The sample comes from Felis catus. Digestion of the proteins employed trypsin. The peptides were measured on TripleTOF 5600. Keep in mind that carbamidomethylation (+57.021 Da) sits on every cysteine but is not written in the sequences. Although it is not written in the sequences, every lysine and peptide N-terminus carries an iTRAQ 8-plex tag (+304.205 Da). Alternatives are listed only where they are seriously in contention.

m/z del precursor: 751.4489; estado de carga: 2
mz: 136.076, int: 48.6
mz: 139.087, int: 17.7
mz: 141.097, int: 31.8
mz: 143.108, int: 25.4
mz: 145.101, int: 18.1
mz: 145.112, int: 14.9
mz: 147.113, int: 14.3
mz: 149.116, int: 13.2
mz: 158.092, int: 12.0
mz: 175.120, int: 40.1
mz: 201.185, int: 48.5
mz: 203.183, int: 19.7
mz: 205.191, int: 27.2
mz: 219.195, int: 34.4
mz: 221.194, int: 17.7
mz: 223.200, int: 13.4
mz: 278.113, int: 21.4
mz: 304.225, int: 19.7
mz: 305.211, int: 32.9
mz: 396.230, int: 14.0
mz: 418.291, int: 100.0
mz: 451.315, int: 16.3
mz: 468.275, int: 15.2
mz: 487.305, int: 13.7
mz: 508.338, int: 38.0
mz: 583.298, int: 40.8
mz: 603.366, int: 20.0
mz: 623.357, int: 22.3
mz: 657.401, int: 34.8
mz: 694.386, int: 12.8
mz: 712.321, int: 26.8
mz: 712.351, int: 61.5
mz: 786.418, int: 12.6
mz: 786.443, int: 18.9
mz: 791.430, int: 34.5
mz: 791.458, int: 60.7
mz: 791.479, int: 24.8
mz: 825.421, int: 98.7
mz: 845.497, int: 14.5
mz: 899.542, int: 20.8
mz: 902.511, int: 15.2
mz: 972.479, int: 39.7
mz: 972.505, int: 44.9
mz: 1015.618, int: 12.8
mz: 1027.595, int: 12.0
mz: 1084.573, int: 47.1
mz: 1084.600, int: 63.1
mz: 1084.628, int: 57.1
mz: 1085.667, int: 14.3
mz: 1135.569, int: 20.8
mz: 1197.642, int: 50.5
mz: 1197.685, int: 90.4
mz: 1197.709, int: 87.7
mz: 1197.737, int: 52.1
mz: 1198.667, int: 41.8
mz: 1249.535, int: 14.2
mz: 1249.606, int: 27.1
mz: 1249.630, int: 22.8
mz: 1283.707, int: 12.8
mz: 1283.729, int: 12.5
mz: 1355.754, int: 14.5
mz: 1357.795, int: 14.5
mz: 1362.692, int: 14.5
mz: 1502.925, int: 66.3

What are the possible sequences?
LGQLEGLLQAR [99%]

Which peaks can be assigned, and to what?
y1-NH3: 158.09
y1: 175.12
whole tag: 305.21
b1: 418.29
y4: 487.31
b3: 603.37
y6: 657.40
y7: 786.44
b5: 845.50
y8: 899.54
b6: 902.51
b7: 1015.62
y9: 1027.60
y10: 1084.60

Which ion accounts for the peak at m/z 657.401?
m/z 657.401 is identified as y6, representing the last 6 residues (GLLQAR), charge 1+.